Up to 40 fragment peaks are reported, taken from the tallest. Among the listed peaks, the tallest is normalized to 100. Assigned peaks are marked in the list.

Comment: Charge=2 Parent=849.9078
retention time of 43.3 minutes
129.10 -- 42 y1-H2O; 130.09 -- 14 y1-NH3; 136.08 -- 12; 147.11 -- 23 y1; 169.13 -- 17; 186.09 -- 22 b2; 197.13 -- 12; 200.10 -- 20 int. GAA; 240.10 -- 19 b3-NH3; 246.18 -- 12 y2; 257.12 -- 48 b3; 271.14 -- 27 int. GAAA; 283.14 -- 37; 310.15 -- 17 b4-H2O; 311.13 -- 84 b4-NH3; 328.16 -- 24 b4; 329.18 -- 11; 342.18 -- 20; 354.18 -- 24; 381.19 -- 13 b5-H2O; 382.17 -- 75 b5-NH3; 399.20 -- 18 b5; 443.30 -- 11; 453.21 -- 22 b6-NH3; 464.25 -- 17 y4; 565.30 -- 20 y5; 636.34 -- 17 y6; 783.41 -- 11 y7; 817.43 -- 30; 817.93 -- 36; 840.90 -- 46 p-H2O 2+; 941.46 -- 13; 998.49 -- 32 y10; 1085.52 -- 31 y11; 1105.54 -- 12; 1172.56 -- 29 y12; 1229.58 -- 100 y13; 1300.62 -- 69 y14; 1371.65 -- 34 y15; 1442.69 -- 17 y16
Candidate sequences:
1) QGAAAAGSSGGTFATSMVK, almost certain, 99%
Modifications: none
Theoretical neutral mass: 1697.8043 Da
Error: -1.9 ppm
Explained intensity: 79%
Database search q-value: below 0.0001
Observed mass: 1697.801 Da
Stretches of unproven order: Q1-G2, G10-T12, S16-M17

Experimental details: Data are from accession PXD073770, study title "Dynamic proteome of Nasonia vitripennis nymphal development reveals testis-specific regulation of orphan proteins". Source species: Nasonia vitripennis. Digestion was done with trypsin. Spectra from Q Exactive HF.